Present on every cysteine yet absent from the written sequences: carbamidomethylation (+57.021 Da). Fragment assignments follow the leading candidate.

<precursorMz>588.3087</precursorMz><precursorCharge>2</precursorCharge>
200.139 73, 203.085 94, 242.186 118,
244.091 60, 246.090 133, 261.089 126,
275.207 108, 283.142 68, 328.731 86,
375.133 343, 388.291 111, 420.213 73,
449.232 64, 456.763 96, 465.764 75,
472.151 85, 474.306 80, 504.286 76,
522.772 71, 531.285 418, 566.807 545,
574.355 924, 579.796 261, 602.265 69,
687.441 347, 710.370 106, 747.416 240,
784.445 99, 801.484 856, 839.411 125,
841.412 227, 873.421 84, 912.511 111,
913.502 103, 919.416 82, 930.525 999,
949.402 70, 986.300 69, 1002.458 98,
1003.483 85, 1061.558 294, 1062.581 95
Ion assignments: {"y2": 275.207, "y3": 388.291, "y5": 574.355, "y6": 687.441, "y7": 801.484, "y8": 930.525, "y8^2+": 465.764, "y9": 1061.558, "y9^2+": 531.285, "b2": 246.090, "b3": 375.133, "b5": 602.265, "y8-18": 912.511, "y8-17": 913.502, "y8-18^2+": 456.763, "y9-17^2+": 522.772, "b4-17": 472.151, "precursor-17^2+": 579.796, "LK internal": 242.186, "EN internal": 244.091, "ME internal": 261.089}
What it could be: {"[Carbamyl]-AMENIGELKK": "99%"}
Modified residues: carbamylation on the N-terminus
Elemental formula: C49H86N14O17S
Theoretical neutral mass: 1174.6016 Da
Precursor mass error: +1.1 ppm
Share of listed intensity explained: 69%
Bonds covered: 7 of 9
Taxon: Homo sapiens
Measured neutral mass: 1174.603 Da
Order not fixed by the main ion series: G6-E7

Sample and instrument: This sample is of Homo sapiens origin. Sample conditions: run type: fraction series; material: cell lysate tryptic digest; method: 2D SCX-RP UHPLC-MS/MS, long gradients; fraction: SCX 20 mM salt step. Proteolysis was carried out with trypsin. The method of fragmentation was HCD.